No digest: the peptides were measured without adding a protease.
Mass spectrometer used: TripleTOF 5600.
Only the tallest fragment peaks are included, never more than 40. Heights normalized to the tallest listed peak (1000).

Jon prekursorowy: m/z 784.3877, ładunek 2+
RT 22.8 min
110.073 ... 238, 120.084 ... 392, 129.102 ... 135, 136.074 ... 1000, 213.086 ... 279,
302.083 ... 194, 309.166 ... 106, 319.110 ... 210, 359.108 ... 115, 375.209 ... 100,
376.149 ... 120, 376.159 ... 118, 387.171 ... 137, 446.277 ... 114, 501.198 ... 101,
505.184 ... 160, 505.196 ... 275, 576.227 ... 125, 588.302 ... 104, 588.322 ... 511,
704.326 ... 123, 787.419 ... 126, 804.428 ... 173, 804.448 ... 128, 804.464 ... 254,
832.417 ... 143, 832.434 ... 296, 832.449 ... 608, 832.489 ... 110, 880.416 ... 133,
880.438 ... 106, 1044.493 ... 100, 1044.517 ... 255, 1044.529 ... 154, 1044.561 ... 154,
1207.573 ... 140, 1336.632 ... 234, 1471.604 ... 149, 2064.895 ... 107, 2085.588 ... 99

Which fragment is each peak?
136.074: imm Y
832.449: b7+
588.322: b5+
1336.632: b11+
1044.529: b9+
1207.573: b10+
804.448: a7+
576.227: internal-PDYEA
704.326: b12++
376.149: internal-PDY
375.209: b3+

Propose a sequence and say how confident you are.
RAFVNPFPDYEAAA, high

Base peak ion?
Peak m/z 136.074 -> imm Y: the immonium ion of tyrosine.

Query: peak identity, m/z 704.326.
Identity of m/z 704.326: b12++ - the first 12 residues (RAFVNPFPDYEA), charge 2+.

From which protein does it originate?
LanC-like protein 2 (LANCL2, Q9NS86), residues 22 to 35.